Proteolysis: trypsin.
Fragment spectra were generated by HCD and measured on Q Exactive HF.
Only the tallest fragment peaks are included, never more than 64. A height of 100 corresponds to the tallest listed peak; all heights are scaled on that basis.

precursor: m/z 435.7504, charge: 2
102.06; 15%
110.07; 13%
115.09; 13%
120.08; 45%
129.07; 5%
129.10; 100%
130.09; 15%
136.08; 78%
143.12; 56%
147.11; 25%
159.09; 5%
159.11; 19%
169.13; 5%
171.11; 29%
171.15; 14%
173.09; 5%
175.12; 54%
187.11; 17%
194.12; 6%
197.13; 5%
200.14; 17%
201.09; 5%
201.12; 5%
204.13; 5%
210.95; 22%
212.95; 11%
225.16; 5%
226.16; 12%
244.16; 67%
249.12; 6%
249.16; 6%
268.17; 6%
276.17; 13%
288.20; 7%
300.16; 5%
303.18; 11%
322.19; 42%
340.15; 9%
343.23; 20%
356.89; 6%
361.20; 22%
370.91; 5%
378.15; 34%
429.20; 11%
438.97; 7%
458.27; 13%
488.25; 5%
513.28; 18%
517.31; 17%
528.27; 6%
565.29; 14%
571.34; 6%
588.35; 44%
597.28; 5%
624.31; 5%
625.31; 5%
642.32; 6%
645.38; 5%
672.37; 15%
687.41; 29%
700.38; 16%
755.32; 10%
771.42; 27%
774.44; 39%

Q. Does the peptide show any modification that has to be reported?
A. The answer is no.

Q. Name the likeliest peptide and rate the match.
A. VAELDVPK (prob. 99%)

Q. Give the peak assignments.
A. 102.06 [immonium E], 129.10 [y1-H2O], 130.09 [y1-NH3], 143.12 [a2], 147.11 [y1], 171.11 [b2], 226.16 [y2-H2O], 244.16 [y2], 300.16 [b3], 343.23 [y3], 429.20 [int(AELD)], 458.27 [y4], 528.27 [b5], 571.34 [y5], 700.38 [y6], 771.42 [y7]

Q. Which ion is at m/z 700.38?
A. m/z 700.38 is identified as y6, representing the last 6 residues (ELDVPK), charge 1+.

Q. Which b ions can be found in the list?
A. b2, b3 and b5.

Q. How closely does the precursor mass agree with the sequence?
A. Computed m/z 435.7502, giving +0.5 ppm error.